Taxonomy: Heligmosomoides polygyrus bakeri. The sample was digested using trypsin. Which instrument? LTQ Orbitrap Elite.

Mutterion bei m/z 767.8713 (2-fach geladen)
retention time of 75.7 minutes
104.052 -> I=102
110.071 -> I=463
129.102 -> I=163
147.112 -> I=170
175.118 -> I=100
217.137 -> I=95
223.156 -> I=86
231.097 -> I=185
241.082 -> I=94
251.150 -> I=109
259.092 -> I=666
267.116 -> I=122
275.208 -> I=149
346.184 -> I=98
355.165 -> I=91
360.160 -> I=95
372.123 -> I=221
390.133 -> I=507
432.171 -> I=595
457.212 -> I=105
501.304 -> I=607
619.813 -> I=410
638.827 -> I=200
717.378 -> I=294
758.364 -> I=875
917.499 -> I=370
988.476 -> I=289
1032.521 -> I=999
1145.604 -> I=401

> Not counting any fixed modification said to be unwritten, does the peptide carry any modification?
The answer is no.

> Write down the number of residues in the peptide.
13 residues.

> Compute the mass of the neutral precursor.
The expression (m/z − 1.00728) × 2 evaluates to 1533.728 Da.

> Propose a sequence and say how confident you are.
EEMIDSITDPEKK
Estimated confidence: confident

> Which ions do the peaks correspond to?
104.052 [immonium M], 129.102 [y1-H2O], 147.112 [y1], 231.097 [a2], 241.082 [b2-H2O], 259.092 [b2], 275.208 [y2], 360.160 [internal MID], 372.123 [b3-H2O], 390.133 [b3], 501.304 [y4], 638.827 [y11^2], 717.378 [y6], 917.499 [y8], 1032.521 [y9], 1145.604 [y10]

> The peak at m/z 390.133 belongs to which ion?
You are looking at b3 at m/z 390.133, which corresponds to the first 3 residues (EEM), charge 1+.

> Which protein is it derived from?
F-BAR domain-containing protein (HPBE_LOCUS9834, A0A3P7ZEG5), residues 643 to 655.